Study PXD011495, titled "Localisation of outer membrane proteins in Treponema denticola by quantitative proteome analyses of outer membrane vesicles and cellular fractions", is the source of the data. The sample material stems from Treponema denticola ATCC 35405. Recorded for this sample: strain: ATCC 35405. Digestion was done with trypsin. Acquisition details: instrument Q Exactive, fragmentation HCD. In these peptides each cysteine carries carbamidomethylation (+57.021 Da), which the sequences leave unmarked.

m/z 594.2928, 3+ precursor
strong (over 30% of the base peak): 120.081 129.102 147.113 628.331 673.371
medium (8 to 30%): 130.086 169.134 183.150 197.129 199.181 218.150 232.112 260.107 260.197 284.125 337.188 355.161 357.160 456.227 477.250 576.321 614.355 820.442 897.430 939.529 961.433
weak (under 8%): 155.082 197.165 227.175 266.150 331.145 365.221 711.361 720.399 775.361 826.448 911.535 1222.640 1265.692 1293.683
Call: KIEEAGM[+15.9949]ADFPVCVAK
How sure: 99%
Competing matches: none
Chemical formula: C77H125N19O25S2
Precursor mass error: +1.7 ppm
Bonds covered: 8 of 15
Observed mass: 1779.857 Da
Residues the ladder does not order: K1-G6, A8-D9, C13-V14
Ions assigned: y1-H2O = 129.102; immonium F = 120.081; y6 = 673.371; b6 = 628.331; y1 = 147.113; int(PVC) = 357.160; y1-NH3 = 130.086; y4 = 477.250; y2 = 218.150; y6^2 = 337.188; int(VC) = 260.107; y5 = 576.321; y7 = 820.442; int(PV-CO) = 169.134; int(PVCV) = 456.227; b9-CH4SO = 897.430; int(PV) = 197.129; b9 = 961.433; int(VC-CO) = 232.112; b7 = 775.361; int(CVA) = 331.145